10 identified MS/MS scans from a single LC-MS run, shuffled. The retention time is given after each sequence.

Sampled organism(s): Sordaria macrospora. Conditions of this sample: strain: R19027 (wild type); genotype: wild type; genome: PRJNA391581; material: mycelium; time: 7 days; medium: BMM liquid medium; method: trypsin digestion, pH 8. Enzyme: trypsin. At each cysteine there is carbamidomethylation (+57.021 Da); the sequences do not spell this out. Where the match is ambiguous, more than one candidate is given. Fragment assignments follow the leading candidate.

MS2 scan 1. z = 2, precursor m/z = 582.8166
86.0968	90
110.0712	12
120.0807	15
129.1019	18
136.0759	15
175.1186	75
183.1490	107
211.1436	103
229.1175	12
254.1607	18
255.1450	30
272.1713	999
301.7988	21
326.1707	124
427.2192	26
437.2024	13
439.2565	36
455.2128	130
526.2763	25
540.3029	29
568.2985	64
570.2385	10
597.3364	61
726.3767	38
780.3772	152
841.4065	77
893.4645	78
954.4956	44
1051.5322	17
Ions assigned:
m/z 86.10: L/I immonium
m/z 175.12: y1
m/z 183.15: a2
m/z 211.14: b2
m/z 229.12: LD internal
m/z 254.16: y2-H2O
m/z 255.15: y2-NH3
m/z 272.17: y2
m/z 326.17: PLD internal
m/z 439.26: b4
m/z 455.21: PLDE internal
m/z 526.28: y9^2+
m/z 540.30: a5
m/z 568.30: b5
m/z 597.34: y5
m/z 726.38: y6
m/z 841.41: y7
m/z 893.46: b8
m/z 954.50: y8
m/z 1051.53: y9
Best candidate: IPLDEPLDPR 99%
Retention time: 47.1 min

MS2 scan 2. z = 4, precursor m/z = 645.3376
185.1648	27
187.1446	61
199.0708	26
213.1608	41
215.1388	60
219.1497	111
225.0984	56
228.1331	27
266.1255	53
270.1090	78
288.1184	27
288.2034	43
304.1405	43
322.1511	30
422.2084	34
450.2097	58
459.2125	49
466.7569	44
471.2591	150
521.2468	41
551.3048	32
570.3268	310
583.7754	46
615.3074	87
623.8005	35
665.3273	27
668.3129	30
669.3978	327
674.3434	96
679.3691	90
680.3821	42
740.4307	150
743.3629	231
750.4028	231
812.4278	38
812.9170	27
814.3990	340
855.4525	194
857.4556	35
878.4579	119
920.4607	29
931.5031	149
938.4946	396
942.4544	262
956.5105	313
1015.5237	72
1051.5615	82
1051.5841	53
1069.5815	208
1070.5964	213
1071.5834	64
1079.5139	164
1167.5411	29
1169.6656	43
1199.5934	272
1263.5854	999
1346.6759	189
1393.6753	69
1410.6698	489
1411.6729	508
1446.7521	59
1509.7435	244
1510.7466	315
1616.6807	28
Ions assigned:
m/z 185.16: LV-CO internal
m/z 187.14: TL-CO internal
m/z 213.16: LV internal
m/z 215.14: TL internal
m/z 225.10: SH internal
m/z 228.13: AGV internal
m/z 266.13: HQ internal
m/z 270.11: ADT-H2O internal
m/z 288.12: ADT internal
m/z 304.14: PSH-H2O internal
m/z 322.15: PSH internal
m/z 450.21: PSHQ internal
m/z 459.21: y3
m/z 471.26: b4
m/z 521.25: PSHQA internal
m/z 551.30: y5-CH4SO
m/z 570.33: b5
m/z 583.78: y11^2+
m/z 615.31: y5
m/z 623.80: y12-NH3^2+
m/z 669.40: b6
m/z 674.34: b20^3+
m/z 740.43: b7
m/z 743.36: y7
m/z 750.40: b14^2+
m/z 814.40: y8
m/z 855.45: b8
m/z 878.46: y9-CH4SO
m/z 938.49: b9-H2O
m/z 942.45: y9
m/z 956.51: b9
m/z 1015.52: y10-CH4SO
m/z 1051.56: b21-H2O^2+
m/z 1051.58: b10-H2O
m/z 1069.58: b10
m/z 1079.51: y10
m/z 1263.59: y12
m/z 1346.68: y13-CH4SO
m/z 1410.67: y13
m/z 1411.67: y13 13C
m/z 1509.74: y14
m/z 1510.75: y14 13C
Best candidate: KENVVVADTLVFPSHQAGAGVM(ox)HR 99%
Retention time: 39.0 min

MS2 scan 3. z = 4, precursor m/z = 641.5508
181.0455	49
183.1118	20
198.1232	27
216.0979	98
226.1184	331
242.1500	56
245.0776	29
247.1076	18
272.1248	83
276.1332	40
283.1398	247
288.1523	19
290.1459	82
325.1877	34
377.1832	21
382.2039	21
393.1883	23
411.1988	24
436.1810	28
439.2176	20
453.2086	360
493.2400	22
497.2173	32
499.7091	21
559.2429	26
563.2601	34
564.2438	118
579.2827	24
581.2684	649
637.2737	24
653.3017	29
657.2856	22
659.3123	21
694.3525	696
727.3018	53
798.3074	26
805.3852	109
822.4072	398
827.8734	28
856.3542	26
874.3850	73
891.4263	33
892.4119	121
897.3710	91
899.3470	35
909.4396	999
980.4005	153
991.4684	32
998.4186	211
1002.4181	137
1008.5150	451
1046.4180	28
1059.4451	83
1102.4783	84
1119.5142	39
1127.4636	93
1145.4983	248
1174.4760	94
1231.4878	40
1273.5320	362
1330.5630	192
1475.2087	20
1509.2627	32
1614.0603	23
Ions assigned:
m/z 198.12: PQ-CO internal
m/z 216.10: SQ internal
m/z 226.12: PQ internal
m/z 242.15: QL internal
m/z 245.08: DE internal
m/z 272.12: b3
m/z 276.13: FQ internal
m/z 283.14: QGP internal
m/z 290.15: y2
m/z 325.19: PQV internal
m/z 377.18: TFQ internal
m/z 411.20: QGPQ internal
m/z 436.18: y3-NH3
m/z 453.21: y3
m/z 499.71: b9^2+
m/z 563.26: y4-H2O
m/z 564.24: y4-NH3
m/z 581.27: y4
m/z 637.27: b11^2+
m/z 653.30: b6
m/z 657.29: b12-NH3^2+
m/z 694.35: y5
m/z 727.30: PFHDET internal
m/z 805.39: y6-NH3
m/z 822.41: y6
m/z 827.87: b15^2+
m/z 891.43: y7-H2O
m/z 892.41: y7-NH3
m/z 897.37: b8
m/z 909.44: y7
m/z 980.40: b9-H2O
m/z 991.47: y8-NH3
m/z 998.42: b9
m/z 1008.52: y8
m/z 1127.46: b10-H2O
m/z 1145.50: b10
m/z 1273.53: b11
m/z 1330.56: b12
Best candidate: VGDPFHDETFQGPQVSQLQYDR 99%
Retention time: 61.3 min

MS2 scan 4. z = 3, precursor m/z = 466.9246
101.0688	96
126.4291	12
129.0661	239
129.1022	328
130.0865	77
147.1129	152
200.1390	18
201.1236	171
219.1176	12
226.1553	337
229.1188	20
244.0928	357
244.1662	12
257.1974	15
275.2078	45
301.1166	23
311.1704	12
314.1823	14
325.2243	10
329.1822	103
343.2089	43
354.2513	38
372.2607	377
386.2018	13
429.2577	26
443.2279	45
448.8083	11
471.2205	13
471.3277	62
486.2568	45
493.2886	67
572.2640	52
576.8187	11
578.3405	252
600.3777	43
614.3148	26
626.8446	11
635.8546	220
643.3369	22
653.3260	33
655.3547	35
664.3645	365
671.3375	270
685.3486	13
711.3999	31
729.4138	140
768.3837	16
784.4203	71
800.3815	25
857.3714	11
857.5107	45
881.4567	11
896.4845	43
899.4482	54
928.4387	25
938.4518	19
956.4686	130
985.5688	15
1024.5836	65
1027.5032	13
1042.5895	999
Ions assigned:
m/z 129.07: b2
m/z 129.10: y1-H2O
m/z 130.09: y1-NH3
m/z 147.11: y1
m/z 200.14: AK internal
m/z 201.12: DI-CO internal
m/z 226.16: PK internal
m/z 229.12: DI internal
m/z 244.09: b3
m/z 257.20: y2-H2O
m/z 275.21: y2
m/z 311.17: AKE-H2O internal
m/z 314.18: GGAK internal
m/z 325.22: VPK internal
m/z 329.18: AKE internal
m/z 354.25: y3-H2O
m/z 372.26: y3
m/z 386.20: GAKE internal
m/z 429.26: y7^2+
m/z 443.23: a6
m/z 471.22: b6
m/z 471.33: y4
m/z 486.26: KEEV internal
m/z 493.29: y9^2+
m/z 578.34: y11^2+
m/z 600.38: y5
m/z 626.84: y12-H2O^2+
m/z 635.85: y12^2+
m/z 653.33: b8-NH3
m/z 655.35: y13-H2O^2+
m/z 664.36: y13^2+
m/z 711.40: y6-H2O
m/z 729.41: y6
m/z 857.51: y7
m/z 928.44: b10
m/z 985.57: y9
m/z 1024.58: y10-H2O
m/z 1027.50: b11
m/z 1042.59: y10
Best candidate: AGDIGGAKEEVPKK 99%
Retention time: 5.1 min

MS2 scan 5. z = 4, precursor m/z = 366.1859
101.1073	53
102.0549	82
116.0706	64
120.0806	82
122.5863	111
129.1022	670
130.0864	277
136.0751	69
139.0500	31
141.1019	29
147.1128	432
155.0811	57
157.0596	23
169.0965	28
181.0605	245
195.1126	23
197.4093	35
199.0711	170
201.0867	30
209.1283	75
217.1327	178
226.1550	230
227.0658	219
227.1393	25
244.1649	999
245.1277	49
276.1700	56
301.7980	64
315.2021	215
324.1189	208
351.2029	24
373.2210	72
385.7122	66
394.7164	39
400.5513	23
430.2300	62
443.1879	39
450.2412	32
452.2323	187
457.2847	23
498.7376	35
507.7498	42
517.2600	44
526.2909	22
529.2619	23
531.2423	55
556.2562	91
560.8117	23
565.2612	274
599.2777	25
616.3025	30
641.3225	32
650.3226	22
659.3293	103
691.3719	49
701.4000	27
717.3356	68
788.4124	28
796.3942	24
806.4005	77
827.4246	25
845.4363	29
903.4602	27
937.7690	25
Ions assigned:
m/z 101.11: K immonium
m/z 102.05: a1
m/z 120.08: F immonium
m/z 122.59: y2^2+
m/z 129.10: y1-H2O
m/z 130.09: y1-NH3
m/z 141.10: AP-CO internal
m/z 147.11: y1
m/z 169.10: AP internal
m/z 201.09: AE internal
m/z 217.13: PF-CO internal
m/z 226.16: y2-H2O
m/z 227.07: b2-H2O
m/z 227.14: y2-NH3
m/z 244.16: y2
m/z 245.13: PF internal
m/z 276.17: FK internal
m/z 315.20: y3
m/z 324.12: b3-H2O
m/z 373.22: PFK internal
m/z 430.23: y4
m/z 507.75: b9-H2O^2+
m/z 517.26: y5
m/z 565.26: b10-H2O^2+
m/z 599.28: b5-H2O
m/z 701.40: PFKKAE internal
m/z 717.34: y7
m/z 827.42: y8-H2O
m/z 845.44: y8
Best candidate: EDPFKKAESDAPK 99%
Retention time: 16.8 min

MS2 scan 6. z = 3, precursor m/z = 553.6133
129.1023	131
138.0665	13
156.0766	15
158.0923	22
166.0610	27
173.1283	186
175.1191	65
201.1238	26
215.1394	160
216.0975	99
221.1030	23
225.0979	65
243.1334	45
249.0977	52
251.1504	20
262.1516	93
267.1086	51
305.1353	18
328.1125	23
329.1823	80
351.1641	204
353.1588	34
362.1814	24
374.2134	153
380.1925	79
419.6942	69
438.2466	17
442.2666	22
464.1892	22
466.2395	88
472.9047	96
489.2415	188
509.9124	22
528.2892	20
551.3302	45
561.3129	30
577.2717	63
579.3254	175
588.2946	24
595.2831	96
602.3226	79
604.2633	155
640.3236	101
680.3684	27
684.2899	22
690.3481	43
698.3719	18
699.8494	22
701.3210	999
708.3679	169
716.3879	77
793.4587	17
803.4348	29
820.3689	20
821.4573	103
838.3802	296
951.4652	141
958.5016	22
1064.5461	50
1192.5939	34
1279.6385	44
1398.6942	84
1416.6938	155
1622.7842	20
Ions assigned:
m/z 158.09: y1-NH3
m/z 175.12: y1
m/z 215.14: a2
m/z 216.10: SQ internal
m/z 225.10: HS internal
m/z 243.13: b2
m/z 249.10: EH-H2O internal
m/z 251.15: IH internal
m/z 267.11: EH internal
m/z 328.11: PDD internal
m/z 329.18: SQI internal
m/z 351.16: y6^2+
m/z 353.16: HSQ internal
m/z 362.18: b3-H2O
m/z 374.21: y3
m/z 380.19: b3
m/z 419.69: y7^2+
m/z 442.27: SQII internal
m/z 466.24: HSQI internal
m/z 472.90: y12^3+
m/z 489.24: y4
m/z 528.29: b9^2+
m/z 577.27: b5-H2O
m/z 588.29: y10-NH3^2+
m/z 595.28: b5
m/z 604.26: y5
m/z 640.32: y11^2+
m/z 680.37: a6
m/z 684.29: y6-NH3
m/z 699.85: y12-H2O^2+
m/z 701.32: y6
m/z 708.37: b6
m/z 793.46: a7
m/z 803.43: b7-H2O
m/z 820.37: y7-H2O
m/z 821.46: b7
m/z 838.38: y7
m/z 951.47: y8
m/z 958.50: b8
m/z 1064.55: y9
m/z 1279.64: y11
m/z 1398.69: y12-H2O
m/z 1416.69: y12
Best candidate: IEHSQIIHPDDQAR 99%
Retention time: 11.2 min

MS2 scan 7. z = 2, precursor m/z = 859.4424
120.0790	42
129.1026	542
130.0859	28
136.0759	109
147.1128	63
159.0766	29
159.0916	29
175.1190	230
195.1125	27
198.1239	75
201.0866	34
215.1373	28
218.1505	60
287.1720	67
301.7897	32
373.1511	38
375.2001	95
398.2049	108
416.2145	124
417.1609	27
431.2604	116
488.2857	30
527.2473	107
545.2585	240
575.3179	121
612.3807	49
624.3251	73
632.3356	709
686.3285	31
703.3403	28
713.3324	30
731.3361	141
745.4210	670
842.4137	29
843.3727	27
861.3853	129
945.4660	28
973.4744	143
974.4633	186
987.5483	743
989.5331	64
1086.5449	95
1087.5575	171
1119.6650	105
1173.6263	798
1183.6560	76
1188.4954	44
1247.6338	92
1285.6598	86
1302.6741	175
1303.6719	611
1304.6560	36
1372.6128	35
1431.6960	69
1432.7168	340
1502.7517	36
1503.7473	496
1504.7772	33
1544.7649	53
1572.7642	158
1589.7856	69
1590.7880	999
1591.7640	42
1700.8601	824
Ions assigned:
m/z 159.08: SA internal
m/z 159.09: W immonium
m/z 175.12: y1
m/z 198.12: b2-H2O
m/z 201.09: AE internal
m/z 287.17: b3
m/z 375.20: y3
m/z 398.20: b4-H2O
m/z 416.21: b4
m/z 417.16: SAEE internal
m/z 488.29: y4
m/z 527.25: b5-H2O
m/z 545.26: b5
m/z 575.32: y5
m/z 632.34: y6
m/z 703.34: a6
m/z 713.33: b6-H2O
m/z 731.34: b6
m/z 745.42: y7
m/z 945.47: a8
m/z 973.47: b8
m/z 987.55: y9
m/z 1086.54: b9
m/z 1173.63: y10
m/z 1285.66: y11-NH3
m/z 1302.67: y11
m/z 1502.75: y13
m/z 1572.76: y14-NH3
m/z 1589.79: y14
Best candidate: KSAEEWEILGSLAER 99%
Retention time: 61.5 min

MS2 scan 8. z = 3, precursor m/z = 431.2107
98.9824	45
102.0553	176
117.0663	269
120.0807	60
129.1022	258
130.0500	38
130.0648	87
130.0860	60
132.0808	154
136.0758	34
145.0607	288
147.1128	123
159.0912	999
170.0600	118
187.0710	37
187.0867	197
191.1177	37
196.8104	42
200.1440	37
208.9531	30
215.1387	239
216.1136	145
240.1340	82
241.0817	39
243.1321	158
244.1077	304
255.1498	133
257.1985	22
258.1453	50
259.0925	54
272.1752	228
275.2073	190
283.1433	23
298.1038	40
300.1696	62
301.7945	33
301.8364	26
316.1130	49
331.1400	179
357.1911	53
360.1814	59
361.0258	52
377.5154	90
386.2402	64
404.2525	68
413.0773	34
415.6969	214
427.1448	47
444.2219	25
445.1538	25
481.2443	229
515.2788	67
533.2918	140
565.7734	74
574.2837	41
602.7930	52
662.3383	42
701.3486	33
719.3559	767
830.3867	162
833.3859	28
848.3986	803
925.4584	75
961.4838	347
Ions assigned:
m/z 102.06: E immonium
m/z 117.07: a2
m/z 129.10: y1-H2O
m/z 130.09: y1-NH3
m/z 145.06: b2
m/z 147.11: y1
m/z 159.09: W immonium
m/z 187.07: EG internal
m/z 215.14: LE-CO internal
m/z 216.11: GW-CO internal
m/z 241.08: EE-H2O internal
m/z 243.13: LE internal
m/z 244.11: GW internal
m/z 257.20: y2-H2O
m/z 258.15: y4-H2O^2+
m/z 259.09: EE internal
m/z 272.18: WL-CO internal
m/z 275.21: y2
m/z 298.10: EGE-H2O internal
m/z 300.17: WL internal
m/z 316.11: EGE internal
m/z 331.14: b3
m/z 357.19: GWL internal
m/z 360.18: y6^2+
m/z 386.24: y3-H2O
m/z 404.25: y3
m/z 415.70: y7-H2O^2+
m/z 444.22: b4
m/z 445.15: EGEE internal
m/z 481.24: y8^2+
m/z 515.28: y4-H2O
m/z 533.29: y4
m/z 565.77: y9-NH3^2+
m/z 574.28: y9^2+
m/z 602.79: y10^2+
m/z 662.34: y5
m/z 701.35: y6-H2O
m/z 719.36: y6
m/z 830.39: y7-H2O
m/z 848.40: y7
m/z 961.48: y8
Best candidate: SGWLEGEEEKK 99%
Retention time: 15.3 min

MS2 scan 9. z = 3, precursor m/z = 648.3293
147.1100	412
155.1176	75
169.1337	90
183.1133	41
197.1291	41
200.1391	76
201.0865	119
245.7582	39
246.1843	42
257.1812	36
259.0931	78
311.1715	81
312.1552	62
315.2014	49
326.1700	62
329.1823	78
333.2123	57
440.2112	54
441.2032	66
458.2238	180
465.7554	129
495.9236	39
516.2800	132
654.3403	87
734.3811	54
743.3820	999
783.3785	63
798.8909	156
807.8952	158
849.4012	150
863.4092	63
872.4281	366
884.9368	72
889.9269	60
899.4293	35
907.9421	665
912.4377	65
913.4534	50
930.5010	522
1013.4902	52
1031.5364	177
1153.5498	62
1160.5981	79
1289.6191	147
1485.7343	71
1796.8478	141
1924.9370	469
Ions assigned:
m/z 147.11: y1
m/z 169.13: PV-CO internal
m/z 183.11: b2-NH3
m/z 197.13: PV internal
m/z 200.14: b2
m/z 201.09: AE internal
m/z 246.18: y2
m/z 259.09: EE internal
m/z 311.17: b3-H2O
m/z 312.16: b3-NH3
m/z 315.20: y3-H2O
m/z 326.17: EPV internal
m/z 329.18: b3
m/z 333.21: y3
m/z 440.21: b4-H2O
m/z 441.20: b4-NH3
m/z 458.22: b4
m/z 465.76: y8^2+
m/z 516.28: y9^2+
m/z 654.34: b6
m/z 734.38: y13-H2O^2+
m/z 743.38: y13^2+
m/z 783.38: b7
m/z 798.89: y14-H2O^2+
m/z 807.90: y14^2+
m/z 849.40: b15^2+
m/z 863.41: y15-H2O^2+
m/z 872.43: y15^2+
m/z 889.93: b16-H2O^2+
m/z 899.43: y16-NH3^2+
m/z 907.94: y16^2+
m/z 912.44: b8
m/z 930.50: y8
m/z 1013.49: b9
m/z 1031.54: y9
m/z 1160.60: y10
m/z 1289.62: y11
m/z 1485.73: y13
m/z 1796.85: b16
Best candidate: KAEEPVEETPQRSESVK 99%
Retention time: 7.3 min

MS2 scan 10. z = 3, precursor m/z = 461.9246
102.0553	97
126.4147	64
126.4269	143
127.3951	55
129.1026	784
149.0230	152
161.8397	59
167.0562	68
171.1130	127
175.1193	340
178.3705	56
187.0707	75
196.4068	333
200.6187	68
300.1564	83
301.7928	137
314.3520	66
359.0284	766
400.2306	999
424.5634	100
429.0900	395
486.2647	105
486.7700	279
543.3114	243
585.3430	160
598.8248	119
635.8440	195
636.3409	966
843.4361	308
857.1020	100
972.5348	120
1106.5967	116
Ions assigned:
m/z 102.06: E immonium
m/z 171.11: b2
m/z 175.12: y1
m/z 200.62: y3^2+
m/z 300.16: b3
m/z 400.23: y3
m/z 486.26: y8^2+
m/z 585.34: y5
m/z 598.82: y10-NH3^2+
m/z 635.84: y11^2+
m/z 843.44: y7
Best candidate: LGEIKEEGKPQR 99%
Retention time: 4.5 min